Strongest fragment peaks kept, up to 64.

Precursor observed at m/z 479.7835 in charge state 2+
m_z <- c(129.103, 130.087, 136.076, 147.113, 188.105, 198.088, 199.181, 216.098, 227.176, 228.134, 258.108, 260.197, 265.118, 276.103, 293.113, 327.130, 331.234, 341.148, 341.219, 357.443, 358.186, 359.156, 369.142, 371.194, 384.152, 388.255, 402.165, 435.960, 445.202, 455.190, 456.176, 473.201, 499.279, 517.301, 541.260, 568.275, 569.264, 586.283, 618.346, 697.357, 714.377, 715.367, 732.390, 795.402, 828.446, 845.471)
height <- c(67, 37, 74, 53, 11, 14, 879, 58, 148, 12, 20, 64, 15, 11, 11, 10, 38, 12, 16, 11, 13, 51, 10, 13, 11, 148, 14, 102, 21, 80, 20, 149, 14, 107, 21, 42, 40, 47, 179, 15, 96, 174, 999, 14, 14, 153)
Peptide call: LINTEGAIK (99%)
Modifications: none; Molecular formula: C42H75N11O14; Calculated monoisotopic mass: 957.5495 Da; Mass error: +3.1 ppm; Share of listed intensity explained: 82%; Cleavages seen: 8 of 8
Matched peaks: 732.39 y7, 199.18 a2, 618.35 y6, 715.37 y7-NH3, 845.47 y8, 227.18 b2, 388.26 y4, 517.30 y5, 714.38 y7-H2O, 129.10 y1-H2O, 260.20 y2, 216.10 int. NT, 147.11 y1, 359.16 int. TEGA, 331.23 y3, 130.09 y1-NH3, 258.11 int. EGA, 341.22 b3, 828.45 y8-NH3, 198.09 int. NT-H2O, 402.17 int. NTEG, 371.19 int. EGAI, 358.19 y7-NH3^2, 228.13 int. IN, 188.11 int. NT-CO

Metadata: The sample derives from Homo sapiens. The data were collected using HCD fragmentation.